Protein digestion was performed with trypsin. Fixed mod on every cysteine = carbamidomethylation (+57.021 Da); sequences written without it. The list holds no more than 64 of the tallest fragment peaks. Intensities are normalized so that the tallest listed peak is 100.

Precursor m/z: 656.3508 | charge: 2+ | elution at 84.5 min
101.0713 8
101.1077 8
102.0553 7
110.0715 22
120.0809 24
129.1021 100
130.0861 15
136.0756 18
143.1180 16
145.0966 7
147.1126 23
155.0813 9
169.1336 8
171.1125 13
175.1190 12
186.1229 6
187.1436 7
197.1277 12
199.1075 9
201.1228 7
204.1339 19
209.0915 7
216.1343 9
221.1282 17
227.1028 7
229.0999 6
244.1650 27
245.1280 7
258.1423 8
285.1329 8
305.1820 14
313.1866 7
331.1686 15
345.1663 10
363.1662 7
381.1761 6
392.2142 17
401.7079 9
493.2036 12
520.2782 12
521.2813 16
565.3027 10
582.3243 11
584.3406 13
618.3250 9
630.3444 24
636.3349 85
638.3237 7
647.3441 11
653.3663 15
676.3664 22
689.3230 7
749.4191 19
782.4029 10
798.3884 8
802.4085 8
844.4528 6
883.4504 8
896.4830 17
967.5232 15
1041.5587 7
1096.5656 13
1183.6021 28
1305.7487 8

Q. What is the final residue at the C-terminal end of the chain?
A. Lysine (K)

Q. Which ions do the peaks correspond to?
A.
mz,ion
101.1077,a1+
102.0553,immonium E
120.0809,immonium F
129.1021,y1-H2O+
130.0861,y1-NH3+
147.1126,y1+
186.1229,y2-H2O+
199.1075,b2-NH3+
204.1339,y2+
216.1343,b2+
305.1820,y3+
392.2142,y4+
618.3250,y6-H2O+
636.3349,y6+
647.3441,p-H2O++
676.3664,b6+
749.4191,y7+
896.4830,y8+
967.5232,y9+
1096.5656,y10+
1183.6021,y11+

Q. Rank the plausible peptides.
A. KSEAFLPFSTGK [high]